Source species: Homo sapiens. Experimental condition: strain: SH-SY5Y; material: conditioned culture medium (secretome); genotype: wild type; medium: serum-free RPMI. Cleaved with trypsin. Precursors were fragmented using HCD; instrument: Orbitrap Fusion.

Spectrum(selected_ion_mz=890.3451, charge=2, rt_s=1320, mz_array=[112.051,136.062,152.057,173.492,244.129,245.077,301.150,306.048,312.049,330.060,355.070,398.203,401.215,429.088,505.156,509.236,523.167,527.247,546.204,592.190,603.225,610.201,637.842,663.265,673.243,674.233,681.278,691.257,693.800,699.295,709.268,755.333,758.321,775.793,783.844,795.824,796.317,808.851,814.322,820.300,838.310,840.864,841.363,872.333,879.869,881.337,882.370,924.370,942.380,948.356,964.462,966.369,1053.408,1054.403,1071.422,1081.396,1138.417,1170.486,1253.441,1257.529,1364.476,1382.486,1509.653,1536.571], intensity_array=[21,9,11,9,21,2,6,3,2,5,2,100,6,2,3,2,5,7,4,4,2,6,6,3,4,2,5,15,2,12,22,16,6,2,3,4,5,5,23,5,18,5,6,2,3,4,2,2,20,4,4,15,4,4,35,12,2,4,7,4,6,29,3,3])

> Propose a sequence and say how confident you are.
EDYDSVEQDGDEPGPQ
Conf.: 0.99

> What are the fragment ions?
- 244.129: y2
- 245.077: b2
- 301.150: y3
- 398.203: y4
- 505.156: b4-H2O
- 509.236: y5-H2O
- 523.167: b4
- 527.247: y5
- 592.190: b5-H2O
- 610.201: b5
- 681.278: y7-H2O
- 691.257: b6-H2O
- 699.295: y7
- 709.268: b6
- 796.317: y8-H2O
- 814.322: y8
- 820.300: b7-H2O
- 838.310: b7
- 881.337: p-H2O++
- 924.370: y9-H2O
- 942.380: y9
- 948.356: b8-H2O
- 966.369: b8
- 1053.408: y10-H2O
- 1054.403: y10-NH3
- 1071.422: y10
- 1081.396: b9
- 1138.417: b10
- 1170.486: y11
- 1253.441: b11
- 1257.529: y12
- 1364.476: b12-H2O
- 1382.486: b12
- 1536.571: b14

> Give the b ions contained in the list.
b2, b4, b5, b6, b7, b8, b9, b10, b11, b12 and b14.